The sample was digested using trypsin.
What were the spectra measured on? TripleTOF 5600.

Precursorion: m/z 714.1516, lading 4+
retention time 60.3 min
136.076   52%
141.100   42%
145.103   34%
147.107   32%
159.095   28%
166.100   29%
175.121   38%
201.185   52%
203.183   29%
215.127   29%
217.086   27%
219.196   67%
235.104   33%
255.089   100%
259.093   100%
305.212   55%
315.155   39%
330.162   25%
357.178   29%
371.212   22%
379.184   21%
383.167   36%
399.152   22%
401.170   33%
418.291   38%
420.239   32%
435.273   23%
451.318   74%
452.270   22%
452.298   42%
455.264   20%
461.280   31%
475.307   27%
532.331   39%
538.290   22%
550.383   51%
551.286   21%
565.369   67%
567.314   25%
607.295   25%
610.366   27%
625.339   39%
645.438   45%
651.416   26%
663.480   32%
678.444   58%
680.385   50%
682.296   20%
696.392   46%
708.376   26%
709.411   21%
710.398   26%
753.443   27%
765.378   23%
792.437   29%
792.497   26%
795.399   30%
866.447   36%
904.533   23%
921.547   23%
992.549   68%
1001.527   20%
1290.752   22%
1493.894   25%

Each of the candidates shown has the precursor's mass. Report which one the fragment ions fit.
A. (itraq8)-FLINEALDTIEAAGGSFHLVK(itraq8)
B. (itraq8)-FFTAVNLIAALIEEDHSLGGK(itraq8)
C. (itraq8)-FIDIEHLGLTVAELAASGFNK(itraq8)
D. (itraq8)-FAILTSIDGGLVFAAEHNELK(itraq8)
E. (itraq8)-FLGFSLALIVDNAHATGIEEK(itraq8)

A, that is, (itraq8)-FLINEALDTIEAAGGSFHLVK(itraq8). Matches among the b and y ions: 10 for A, 4 for B, 3 for C, 1 for D and 3 for E.

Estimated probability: 99%
Peak assignments: 305.212 -> tag ion, 451.318 -> y1, 550.383 -> y2, 565.369 -> b2, 610.366 -> y9²⁺, 663.480 -> y3, 678.444 -> b3, 710.398 -> y11²⁺, 792.497 -> b4, 921.547 -> b5, 1290.752 -> y10